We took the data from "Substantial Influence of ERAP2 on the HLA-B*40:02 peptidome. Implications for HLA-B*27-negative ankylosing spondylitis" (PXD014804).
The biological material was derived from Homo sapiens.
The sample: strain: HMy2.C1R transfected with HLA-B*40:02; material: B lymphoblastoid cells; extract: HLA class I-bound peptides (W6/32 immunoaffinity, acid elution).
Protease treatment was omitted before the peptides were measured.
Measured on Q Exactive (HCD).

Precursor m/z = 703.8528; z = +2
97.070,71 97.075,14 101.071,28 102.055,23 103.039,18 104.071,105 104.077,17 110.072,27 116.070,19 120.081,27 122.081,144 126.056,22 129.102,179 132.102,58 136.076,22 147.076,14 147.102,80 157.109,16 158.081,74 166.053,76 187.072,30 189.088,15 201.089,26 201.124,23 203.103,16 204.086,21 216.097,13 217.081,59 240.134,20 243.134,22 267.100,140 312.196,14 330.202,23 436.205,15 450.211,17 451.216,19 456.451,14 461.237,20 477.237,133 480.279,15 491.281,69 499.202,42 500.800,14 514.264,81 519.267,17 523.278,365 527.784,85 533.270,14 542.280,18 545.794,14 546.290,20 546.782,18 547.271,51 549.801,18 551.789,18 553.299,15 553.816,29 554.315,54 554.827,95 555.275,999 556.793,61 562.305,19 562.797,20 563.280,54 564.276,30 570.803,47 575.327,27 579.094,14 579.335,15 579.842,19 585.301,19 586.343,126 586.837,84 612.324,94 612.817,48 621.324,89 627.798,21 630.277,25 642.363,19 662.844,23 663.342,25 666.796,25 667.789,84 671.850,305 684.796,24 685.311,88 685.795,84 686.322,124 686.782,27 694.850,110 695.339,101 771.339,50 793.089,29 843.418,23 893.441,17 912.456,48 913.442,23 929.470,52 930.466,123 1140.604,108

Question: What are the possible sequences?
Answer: {"RELDKSNSPLTM(+15.99)": "99%"}

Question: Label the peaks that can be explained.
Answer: 671.85 [precursor-CH4SO^2+]; 267.10 [y2]; 477.24 [y4]; 930.47 [b8]; 694.85 [precursor-H2O^2+]; 1140.60 [b10]; 695.34 [precursor-NH3^2+]; 612.32 [b11-H2O^2+]; 621.32 [b11^2+]; 514.26 [b4]; 166.05 [y1]; 612.82 [b11-NH3^2+]; 912.46 [b8-H2O]; 570.80 [b10^2+]; 564.28 [y5]; 102.06 [immonium E]; 913.44 [b8-NH3]; 843.42 [b7]; 642.36 [b5]; 893.44 [y8]; 203.10 [y2-CH4SO]

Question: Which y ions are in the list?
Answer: y1, y2, y4, y5 and y8.

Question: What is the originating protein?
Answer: DNA-directed RNA polymerase III subunit RPC1 (POLR3A, O14802), residues 769 to 780.

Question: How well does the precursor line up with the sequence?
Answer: The m/z should be 703.8508 in theory, so the error is +2.8 ppm.